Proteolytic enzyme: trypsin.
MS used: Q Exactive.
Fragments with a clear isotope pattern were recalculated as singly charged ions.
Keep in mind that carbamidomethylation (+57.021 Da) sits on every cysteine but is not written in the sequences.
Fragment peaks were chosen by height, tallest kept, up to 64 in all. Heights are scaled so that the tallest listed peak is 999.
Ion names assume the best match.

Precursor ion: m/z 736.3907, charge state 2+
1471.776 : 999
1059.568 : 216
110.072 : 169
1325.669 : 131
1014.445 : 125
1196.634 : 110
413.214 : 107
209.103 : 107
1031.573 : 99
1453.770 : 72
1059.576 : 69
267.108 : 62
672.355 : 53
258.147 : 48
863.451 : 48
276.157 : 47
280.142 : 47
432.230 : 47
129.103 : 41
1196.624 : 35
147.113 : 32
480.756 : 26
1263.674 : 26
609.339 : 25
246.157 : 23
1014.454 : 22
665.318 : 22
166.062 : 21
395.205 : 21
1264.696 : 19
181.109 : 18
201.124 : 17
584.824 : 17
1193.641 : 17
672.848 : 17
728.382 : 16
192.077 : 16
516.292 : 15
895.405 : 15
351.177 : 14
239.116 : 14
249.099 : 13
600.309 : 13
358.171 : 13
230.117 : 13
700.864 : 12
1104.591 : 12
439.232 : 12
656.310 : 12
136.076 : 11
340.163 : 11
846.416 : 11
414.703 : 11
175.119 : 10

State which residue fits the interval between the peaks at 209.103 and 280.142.
With a residue mass of 71.037, alanine (A) matches the gap of 71.039.

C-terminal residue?
It is lysine (K).

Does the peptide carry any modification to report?
No, there is none to report.

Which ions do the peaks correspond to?
1471.776 (precursor); 1059.568 (b10); 110.072 (imm H); 1325.669 (b12); 413.214 (y3); 209.103 (b2); 1031.573 (a10); 258.147 (y2-H2O); 863.451 (b8); 276.157 (y2); 280.142 (b3); 432.230 (b8^2+); 129.103 (y1-H2O); 1196.624 (b11); 147.113 (y1); 480.756 (b9^2+); 1263.674 (y11); 609.339 (y5); 395.205 (y3-H2O); 181.109 (a2); 351.177 (b4); 700.864 (y12^2+); 1104.591 (y9-NH3); 846.416 (b8-NH3)

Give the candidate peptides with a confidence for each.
{"AHAAIRENPVHEK": "firm"}

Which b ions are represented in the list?
b2, b3, b4, b8, b9, b10, b11 and b12.